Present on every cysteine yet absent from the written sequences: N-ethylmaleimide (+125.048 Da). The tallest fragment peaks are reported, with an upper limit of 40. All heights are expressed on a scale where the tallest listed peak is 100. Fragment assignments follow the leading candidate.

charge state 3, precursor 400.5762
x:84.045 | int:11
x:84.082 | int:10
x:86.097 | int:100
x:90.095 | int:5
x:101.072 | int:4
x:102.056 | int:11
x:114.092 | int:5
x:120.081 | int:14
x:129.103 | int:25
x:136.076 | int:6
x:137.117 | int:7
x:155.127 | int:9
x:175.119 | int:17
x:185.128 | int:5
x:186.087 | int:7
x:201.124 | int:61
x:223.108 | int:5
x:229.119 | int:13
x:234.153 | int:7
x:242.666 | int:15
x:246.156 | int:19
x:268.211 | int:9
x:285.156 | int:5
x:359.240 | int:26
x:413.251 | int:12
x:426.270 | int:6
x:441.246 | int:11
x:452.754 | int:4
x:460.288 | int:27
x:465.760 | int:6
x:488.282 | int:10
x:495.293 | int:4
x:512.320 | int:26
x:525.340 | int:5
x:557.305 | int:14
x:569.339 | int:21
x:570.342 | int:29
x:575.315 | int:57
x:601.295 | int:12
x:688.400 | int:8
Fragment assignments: 84.045 is Q-NH3 immonium | 84.082 is K-NH3 immonium | 86.097 is L/I immonium | 101.072 is Q immonium | 175.119 is y1 | 185.128 is int(LA) | 186.087 is int(GQ) | 201.124 is int(LD-CO) | 229.119 is int(LD) | 246.156 is y2 | 285.156 is int(GQV) | 359.240 is y3 | 413.251 is b4 | 460.288 is y4 | 495.293 is b5-NH3 | 512.320 is b5 | 557.305 is y5-H2O | 575.315 is y5 | 688.400 is y6
Best candidate: VKGQVLDTLAR, high
Formula: C52H94N16O16; Mass error: +2.8 ppm; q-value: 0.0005; Protein match: Xaa-Pro aminopeptidase ApepP (ApepP, Q9VJG0); Location: 456-466; Taxon: Drosophila melanogaster; Observed mass: 1198.707 Da; Order not shown by the fragments: V1-Q4

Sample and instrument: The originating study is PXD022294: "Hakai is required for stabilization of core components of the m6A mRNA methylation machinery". Species of origin: Drosophila melanogaster. Peptides were produced with trypsin as the protease. Peptides were fragmented with HCD and the spectra were recorded on Q Exactive Plus.